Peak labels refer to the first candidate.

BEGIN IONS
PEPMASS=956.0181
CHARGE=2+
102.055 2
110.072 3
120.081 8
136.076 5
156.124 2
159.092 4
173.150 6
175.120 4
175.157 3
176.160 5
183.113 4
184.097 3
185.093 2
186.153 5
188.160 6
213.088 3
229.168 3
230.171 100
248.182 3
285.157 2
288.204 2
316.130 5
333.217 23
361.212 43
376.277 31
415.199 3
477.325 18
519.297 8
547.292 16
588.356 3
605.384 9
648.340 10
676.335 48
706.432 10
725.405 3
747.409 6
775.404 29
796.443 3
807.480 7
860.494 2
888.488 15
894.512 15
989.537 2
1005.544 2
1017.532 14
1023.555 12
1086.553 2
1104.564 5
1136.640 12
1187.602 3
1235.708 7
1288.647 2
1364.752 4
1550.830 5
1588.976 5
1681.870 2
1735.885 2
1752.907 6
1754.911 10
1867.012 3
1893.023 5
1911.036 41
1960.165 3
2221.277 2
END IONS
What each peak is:
- y1, 376.28
- y2, 477.33
- y3, 605.38
- y4, 706.43
- y5, 807.48
- y6, 894.51
- y7, 1023.56
- y8, 1136.64
- y9, 1235.71
- y10, 1364.75
- y11, 1550.83
- b1, 361.21
- b2, 547.29
- b3, 676.34
- b4, 775.40
- b5, 888.49
- b6, 1017.53
- b7, 1104.56
- y3-NH3, 588.36
- y7-H2O, 1005.54
- b7-H2O, 1086.55
- b8-H2O, 1187.60
- b9-H2O, 1288.65
- a1, 333.22
- a2, 519.30
- a3, 648.34
- a4, 747.41
- a5, 860.49
- a6, 989.54
- parent, 1911.04
- int WE, 316.13
- int WEV, 415.20
- immonium E, 102.06
- immonium W, 159.09
- tag ion, 230.17
Best candidate: (tmt)-MWEVLESTTQTK(tmt)
Confidence: high
Also possible: nothing close
Modified residues: a TMT 6/10/11-plex tag on the N-terminus and a TMT 6/10/11-plex tag on K12 | Cleavages seen: 11 of 11 | Taxon: Homo sapiens | Neutral mass: 1910.022 Da | Order not shown by the fragments: none

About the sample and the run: The sample derives from Homo sapiens. Sample details: strain: iPSC line with NKX2-1 GFP and SFTPC tdTomato reporters; material: iPSC-derived alveolar epithelial type 2 cells; genotype: doxycycline-inducible KRAS G12D in AAVS1; extract: whole proteome; tmt mix: doxycycline vs vehicle. Digestion protease: trypsin. Acquired on Q Exactive HF-X. Multiply charged fragments may be listed at their singly charged m/z, since the data were charge-deconvoluted.